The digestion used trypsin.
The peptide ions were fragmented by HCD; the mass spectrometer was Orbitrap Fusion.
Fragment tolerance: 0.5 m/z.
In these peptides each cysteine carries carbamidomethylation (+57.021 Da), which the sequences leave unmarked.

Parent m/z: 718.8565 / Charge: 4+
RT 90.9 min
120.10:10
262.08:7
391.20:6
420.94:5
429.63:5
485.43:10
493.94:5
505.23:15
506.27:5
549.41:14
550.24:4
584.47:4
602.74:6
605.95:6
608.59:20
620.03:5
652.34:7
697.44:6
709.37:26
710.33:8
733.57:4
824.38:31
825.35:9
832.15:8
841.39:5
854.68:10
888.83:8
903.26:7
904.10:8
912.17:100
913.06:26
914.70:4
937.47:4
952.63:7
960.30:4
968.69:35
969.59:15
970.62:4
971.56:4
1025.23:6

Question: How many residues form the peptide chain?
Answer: Its length is 24 residues.

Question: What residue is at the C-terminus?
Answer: That is arginine (R).

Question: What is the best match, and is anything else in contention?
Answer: MHRGETEQQIVRLEDILDGFNESR
Match confidence: secure

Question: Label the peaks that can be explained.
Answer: 120.10 immonium F, 262.08 y2, 391.20 y3, 485.43 b8++, 505.23 y4, 506.27 y4 isotope, 549.41 b9++, 605.95 b10++, 608.59 b15+++, 652.34 y5, 709.37 y6, 710.33 y6 isotope, 733.57 b12++, 824.38 y7, 825.35 y7 isotope, 832.15 y14++, 841.39 b7, 854.68 b14++, 912.17 b15++, 937.47 y8, 952.63 y16++, 968.69 b16++, 1025.23 b17++

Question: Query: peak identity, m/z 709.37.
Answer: m/z 709.37 is assigned as y6, that is, the last 6 residues (GFNESR), charge 1+.